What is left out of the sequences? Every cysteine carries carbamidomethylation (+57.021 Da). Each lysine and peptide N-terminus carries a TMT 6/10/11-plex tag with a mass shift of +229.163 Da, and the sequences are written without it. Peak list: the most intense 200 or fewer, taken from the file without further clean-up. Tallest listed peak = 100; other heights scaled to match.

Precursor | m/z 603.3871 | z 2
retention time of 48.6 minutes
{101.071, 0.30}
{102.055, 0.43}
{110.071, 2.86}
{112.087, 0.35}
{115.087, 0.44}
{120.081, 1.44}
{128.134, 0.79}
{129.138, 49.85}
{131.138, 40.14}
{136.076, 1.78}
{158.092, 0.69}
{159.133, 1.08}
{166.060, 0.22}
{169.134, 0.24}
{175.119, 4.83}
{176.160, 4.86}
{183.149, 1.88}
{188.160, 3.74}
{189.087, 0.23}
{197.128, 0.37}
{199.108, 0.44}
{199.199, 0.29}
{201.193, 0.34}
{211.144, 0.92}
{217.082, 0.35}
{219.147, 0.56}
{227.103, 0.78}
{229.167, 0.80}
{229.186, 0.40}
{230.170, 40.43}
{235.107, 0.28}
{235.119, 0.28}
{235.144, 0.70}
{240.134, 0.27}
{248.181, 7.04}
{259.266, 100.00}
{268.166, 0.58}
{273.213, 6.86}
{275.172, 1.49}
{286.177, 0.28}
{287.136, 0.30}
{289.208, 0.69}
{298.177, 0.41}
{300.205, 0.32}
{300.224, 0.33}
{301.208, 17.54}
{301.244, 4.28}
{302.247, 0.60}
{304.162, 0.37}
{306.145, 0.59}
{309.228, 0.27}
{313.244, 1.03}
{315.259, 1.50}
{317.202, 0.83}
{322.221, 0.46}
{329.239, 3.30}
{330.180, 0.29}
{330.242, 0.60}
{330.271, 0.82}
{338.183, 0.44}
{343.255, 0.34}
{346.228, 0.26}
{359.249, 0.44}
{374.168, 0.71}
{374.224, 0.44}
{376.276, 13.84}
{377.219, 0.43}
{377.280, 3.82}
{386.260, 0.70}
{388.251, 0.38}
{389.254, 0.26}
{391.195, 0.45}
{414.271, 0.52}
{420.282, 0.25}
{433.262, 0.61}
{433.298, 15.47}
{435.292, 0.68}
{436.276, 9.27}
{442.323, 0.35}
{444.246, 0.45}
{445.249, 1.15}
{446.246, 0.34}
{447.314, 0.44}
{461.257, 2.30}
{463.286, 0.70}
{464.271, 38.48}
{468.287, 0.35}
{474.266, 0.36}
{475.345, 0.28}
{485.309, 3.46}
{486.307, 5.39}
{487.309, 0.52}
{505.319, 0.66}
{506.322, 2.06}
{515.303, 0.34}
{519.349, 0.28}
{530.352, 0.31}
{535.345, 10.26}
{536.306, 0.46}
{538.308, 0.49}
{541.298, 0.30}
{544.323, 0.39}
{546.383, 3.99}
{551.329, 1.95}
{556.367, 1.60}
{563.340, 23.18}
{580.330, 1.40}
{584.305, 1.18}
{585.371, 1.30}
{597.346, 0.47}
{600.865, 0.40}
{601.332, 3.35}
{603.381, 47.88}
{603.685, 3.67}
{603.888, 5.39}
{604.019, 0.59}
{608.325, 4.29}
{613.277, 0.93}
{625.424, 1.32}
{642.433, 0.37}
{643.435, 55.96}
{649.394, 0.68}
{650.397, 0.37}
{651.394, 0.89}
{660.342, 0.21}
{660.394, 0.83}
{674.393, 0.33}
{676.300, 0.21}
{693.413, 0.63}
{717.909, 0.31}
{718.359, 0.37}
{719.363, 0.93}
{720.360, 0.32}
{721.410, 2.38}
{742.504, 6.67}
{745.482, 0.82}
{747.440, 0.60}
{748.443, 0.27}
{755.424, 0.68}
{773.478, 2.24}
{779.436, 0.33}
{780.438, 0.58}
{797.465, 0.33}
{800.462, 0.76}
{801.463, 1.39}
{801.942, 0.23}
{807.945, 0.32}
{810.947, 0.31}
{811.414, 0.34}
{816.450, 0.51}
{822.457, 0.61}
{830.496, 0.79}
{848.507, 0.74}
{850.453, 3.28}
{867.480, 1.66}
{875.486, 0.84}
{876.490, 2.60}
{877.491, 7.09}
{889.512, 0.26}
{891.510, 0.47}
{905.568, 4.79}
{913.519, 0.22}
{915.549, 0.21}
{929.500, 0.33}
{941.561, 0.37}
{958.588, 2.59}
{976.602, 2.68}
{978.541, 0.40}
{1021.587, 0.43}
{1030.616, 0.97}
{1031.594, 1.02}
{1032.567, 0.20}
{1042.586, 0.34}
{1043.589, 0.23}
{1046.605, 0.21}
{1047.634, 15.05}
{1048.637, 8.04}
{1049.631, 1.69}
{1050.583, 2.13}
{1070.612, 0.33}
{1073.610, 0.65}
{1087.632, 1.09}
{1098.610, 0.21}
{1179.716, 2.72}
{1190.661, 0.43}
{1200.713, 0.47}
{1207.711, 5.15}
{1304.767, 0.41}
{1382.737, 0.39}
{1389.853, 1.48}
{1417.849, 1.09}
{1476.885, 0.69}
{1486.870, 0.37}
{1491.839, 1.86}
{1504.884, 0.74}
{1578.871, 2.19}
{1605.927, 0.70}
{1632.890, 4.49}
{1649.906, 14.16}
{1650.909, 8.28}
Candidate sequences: {"AYVPIGK": "very strong, 99%"}
Mods: only the fixed ones
Elemental formula: C52[13C]8H98N10[15N]2O13
Calculated mass: 1204.7585 Da
Share of listed intensity explained: 49%
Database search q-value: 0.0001
Neutral mass: 1204.760 Da
Order not shown by the fragments: none
Ions assigned:
* 128.13 = tag reporter
* 129.14 = tag reporter
* 131.14 = tag reporter
* 136.08 = immonium Y
* 169.13 = internal VP-CO
* 183.15 = internal PI-CO
* 197.13 = internal VP
* 211.14 = internal PI
* 230.17 = whole tag
* 268.17 = internal PIG
* 273.21 = a1
* 301.21 = b1
* 322.22 = y4²⁺
* 359.25 = y1-NH3
* 376.28 = y1
* 377.28 = y1 13C
* 433.30 = y2
* 436.28 = a2
* 464.27 = b2
* 535.35 = a3
* 546.38 = y3
* 563.34 = b3
* 625.42 = y4-H2O
* 643.44 = y4
* 660.39 = b4
* 742.50 = y5
* 745.48 = a5
* 773.48 = b5
* 830.50 = b6
* 905.57 = y6
Likely interfering peptide: SGSFIEKPLSER [z=3] - y1 175.12, y2 304.16, b2 374.22, y3 391.20, b3 461.26, y5 601.33, b4 608.33, b5 721.41, b6 850.45, y6 958.59, y7 1087.63, y8 1200.71, b7 1207.71, b8 1304.77, b9 1417.85, y11 1491.84, b10 1504.88

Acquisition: Sample source (organism): Bacillus subtilis PY79. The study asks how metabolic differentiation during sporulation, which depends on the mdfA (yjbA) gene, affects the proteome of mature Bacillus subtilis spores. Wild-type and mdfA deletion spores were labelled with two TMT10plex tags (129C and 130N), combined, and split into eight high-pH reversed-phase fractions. Sample conditions: strain: PY79; material: mature spores; extract: high pH reversed-phase peptide fraction; fraction: 5. Enzyme: trypsin. What were the spectra measured on? Orbitrap Fusion.